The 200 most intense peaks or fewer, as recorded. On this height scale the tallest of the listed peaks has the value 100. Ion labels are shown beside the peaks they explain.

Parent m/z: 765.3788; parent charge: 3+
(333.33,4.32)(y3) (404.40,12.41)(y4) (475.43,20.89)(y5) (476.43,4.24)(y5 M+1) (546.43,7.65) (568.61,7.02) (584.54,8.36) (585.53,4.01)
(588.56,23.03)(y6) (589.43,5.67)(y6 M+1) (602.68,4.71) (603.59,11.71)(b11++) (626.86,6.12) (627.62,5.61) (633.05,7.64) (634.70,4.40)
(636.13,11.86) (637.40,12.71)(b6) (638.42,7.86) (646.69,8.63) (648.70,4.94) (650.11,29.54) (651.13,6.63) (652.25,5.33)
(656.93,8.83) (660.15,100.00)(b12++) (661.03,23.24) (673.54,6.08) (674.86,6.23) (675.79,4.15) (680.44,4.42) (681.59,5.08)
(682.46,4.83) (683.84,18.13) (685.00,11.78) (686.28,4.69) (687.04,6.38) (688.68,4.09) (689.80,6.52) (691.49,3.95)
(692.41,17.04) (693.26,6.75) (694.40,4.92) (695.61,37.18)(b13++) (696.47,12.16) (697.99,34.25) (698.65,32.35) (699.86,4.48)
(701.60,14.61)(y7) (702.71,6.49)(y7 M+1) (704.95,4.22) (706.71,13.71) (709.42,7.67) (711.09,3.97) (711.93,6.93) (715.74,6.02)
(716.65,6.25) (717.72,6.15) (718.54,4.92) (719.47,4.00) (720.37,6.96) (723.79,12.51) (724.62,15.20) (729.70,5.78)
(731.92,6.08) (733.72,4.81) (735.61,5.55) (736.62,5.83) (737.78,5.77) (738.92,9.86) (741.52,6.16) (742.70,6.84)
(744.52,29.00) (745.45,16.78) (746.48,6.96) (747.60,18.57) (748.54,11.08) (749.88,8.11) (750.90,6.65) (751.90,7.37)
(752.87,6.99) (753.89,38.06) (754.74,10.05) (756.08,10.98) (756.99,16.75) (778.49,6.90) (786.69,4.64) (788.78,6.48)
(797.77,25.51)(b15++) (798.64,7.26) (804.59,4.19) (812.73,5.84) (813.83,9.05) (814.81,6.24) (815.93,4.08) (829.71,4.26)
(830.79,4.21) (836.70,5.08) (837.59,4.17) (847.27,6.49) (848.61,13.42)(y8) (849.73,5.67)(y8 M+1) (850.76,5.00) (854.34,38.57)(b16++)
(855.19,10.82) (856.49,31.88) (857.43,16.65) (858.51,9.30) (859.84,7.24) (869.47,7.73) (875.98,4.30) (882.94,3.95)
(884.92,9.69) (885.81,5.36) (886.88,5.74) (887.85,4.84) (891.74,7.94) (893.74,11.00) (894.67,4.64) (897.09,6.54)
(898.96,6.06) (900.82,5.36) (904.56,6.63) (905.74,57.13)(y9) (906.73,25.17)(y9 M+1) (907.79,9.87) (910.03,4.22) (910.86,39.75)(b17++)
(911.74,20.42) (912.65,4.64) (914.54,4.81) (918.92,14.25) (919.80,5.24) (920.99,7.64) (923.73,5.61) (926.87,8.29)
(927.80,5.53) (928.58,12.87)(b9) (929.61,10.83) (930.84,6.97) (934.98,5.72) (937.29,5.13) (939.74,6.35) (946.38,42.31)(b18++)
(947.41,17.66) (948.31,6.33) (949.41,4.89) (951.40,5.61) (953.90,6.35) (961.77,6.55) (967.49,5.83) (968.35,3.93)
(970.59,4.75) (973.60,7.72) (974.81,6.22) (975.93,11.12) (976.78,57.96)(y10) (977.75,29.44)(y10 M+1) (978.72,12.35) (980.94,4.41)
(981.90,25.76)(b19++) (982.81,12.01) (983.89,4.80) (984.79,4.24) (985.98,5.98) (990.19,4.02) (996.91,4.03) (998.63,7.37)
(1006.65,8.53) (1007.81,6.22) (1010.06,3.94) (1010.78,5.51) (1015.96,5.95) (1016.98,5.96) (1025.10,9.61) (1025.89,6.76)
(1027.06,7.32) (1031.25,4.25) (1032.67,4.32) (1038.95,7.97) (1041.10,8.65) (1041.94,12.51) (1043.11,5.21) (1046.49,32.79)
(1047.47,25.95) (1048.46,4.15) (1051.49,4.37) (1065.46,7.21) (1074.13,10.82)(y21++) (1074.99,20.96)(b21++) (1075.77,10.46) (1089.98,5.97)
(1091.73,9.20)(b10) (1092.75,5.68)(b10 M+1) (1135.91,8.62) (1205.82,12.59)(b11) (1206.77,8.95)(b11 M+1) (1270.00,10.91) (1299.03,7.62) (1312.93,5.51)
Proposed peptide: M(ox)GTM(ox)ALGYAYNIAGFLLAAGEK
Estimated probability: 99%
Chemical formula: C103H160N24O31S2; Calculated monoisotopic mass: 2293.1123 Da; Mass error: +1.0 ppm

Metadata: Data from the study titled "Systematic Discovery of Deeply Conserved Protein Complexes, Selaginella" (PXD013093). Origin (species): Selaginella moellendorffii. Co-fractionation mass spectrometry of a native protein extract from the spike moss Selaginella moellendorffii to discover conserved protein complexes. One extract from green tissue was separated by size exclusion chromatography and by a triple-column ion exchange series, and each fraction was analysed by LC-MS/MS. Recorded for this sample: run type: fraction series; material: green tissue; extract: native protein extract, size exclusion chromatography; fraction: SEC fraction 23. Cleavage enzyme: trypsin. The data come from Orbitrap Fusion Lumos. Low-resolution MS/MS; allow 0.5 m/z on fragment masses.